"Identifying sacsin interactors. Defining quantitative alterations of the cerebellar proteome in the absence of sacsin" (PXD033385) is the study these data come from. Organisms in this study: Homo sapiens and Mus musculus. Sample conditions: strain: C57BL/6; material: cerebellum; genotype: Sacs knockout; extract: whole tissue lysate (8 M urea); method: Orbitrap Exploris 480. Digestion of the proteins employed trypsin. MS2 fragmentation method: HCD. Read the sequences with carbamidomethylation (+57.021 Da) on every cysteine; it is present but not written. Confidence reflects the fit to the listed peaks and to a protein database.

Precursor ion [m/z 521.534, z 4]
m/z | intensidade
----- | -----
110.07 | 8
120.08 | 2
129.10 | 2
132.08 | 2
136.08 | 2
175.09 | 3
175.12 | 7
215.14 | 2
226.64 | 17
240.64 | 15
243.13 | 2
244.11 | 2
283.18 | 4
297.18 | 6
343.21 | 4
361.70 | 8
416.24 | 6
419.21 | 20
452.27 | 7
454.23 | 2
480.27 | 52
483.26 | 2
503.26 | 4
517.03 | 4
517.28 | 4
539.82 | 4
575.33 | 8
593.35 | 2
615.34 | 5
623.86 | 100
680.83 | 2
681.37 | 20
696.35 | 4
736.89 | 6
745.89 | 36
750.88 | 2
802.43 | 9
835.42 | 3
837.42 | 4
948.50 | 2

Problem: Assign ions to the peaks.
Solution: y1 175.12, y5 696.35, y7²⁺ 483.26, y8²⁺ 539.82, y9²⁺ 575.33, y10²⁺ 623.86, y10³⁺ 416.24, y11²⁺ 681.37, y12²⁺ 745.89, y13²⁺ 802.43, b3 343.21, b4 480.27, b4²⁺ 240.64, b5 593.35, b5²⁺ 297.18, b6²⁺ 361.70, b7 837.42, b7²⁺ 419.21, b9²⁺ 503.26, y6-NH3 835.42, y7-NH3 948.50, y10-NH3²⁺ 615.34, y12-H2O²⁺ 736.89, b2-NH3²⁺ 120.08, a4 452.27, precursor-H2O⁴⁺ 517.03, precursor-NH3⁴⁺ 517.28, int IE-CO 215.14, int IE 243.13, immonium H 110.07, immonium Y 136.08

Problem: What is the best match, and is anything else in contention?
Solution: RVSHIEDPALIRWTYAR
Confidence: confident, 99%

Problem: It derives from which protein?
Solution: NADH dehydrogenase [ubiquinone] 1 beta subcomplex subunit 4 (Ndufb4, Q9CQC7, Mus musculus), residues 56 to 72.

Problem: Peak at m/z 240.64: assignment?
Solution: Peak at m/z 240.64, assigned b4²⁺: the first 4 residues (RVSH), charge 2+.

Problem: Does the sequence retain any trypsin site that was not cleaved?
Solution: Count: 2. Location: after R1 and R12.

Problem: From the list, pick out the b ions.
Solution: b3, b4, b5, b6, b7 and b9.